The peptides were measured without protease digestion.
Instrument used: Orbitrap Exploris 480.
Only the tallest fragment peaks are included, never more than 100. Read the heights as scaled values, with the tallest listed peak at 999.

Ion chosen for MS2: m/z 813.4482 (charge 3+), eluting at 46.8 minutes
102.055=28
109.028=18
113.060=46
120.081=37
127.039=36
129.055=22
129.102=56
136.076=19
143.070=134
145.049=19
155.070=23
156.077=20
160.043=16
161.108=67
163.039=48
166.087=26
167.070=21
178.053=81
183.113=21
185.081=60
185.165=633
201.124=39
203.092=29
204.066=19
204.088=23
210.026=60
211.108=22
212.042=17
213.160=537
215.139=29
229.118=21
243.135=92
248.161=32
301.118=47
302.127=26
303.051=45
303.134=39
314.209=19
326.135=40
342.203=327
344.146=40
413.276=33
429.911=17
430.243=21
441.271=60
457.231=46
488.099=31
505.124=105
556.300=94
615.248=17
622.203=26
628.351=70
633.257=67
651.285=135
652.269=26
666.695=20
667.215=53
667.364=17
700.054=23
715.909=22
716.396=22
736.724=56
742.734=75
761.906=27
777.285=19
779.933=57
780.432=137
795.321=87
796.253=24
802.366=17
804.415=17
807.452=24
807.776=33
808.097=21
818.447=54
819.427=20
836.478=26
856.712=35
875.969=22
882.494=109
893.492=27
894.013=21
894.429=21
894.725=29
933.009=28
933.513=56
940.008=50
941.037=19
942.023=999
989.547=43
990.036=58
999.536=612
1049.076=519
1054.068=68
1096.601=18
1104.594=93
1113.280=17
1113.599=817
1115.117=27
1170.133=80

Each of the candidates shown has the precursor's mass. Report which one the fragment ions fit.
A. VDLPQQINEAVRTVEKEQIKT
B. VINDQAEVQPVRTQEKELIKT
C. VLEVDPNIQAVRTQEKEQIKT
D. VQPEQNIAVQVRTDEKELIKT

Answer: C
Series b and y, matched ions: 2 for A, 4 for B, 15 for C and 3 for D.

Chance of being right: 99%
Assignments:
- 102.055: y1-H2O
- 185.165: a2
- 201.124: int. EV-CO
- 211.108: int. EV-H2O
- 213.160: b2
- 215.139: int. LE-CO
- 229.118: int. EV
- 243.135: int. LE
- 248.161: y2
- 314.209: a3
- 326.135: int. EVD-H2O
- 342.203: b3
- 344.146: int. EVD
- 413.276: a4
- 441.271: b4
- 457.231: int. LEVD
- 556.300: b5
- 715.909: y12 2+
- 742.734: y19 3+
- 779.933: y13 2+
- 780.432: y20 3+
- 807.452: precursor-H2O 3+
- 807.776: precursor-NH3 3+
- 836.478: y14 2+
- 893.492: y15 2+
- 933.009: y16-H2O 2+
- 933.513: y16-NH3 2+
- 942.023: y16 2+
- 999.536: y17 2+
- 1049.076: y18 2+
- 1104.594: y9
- 1113.599: y19 2+
- 1170.133: y20 2+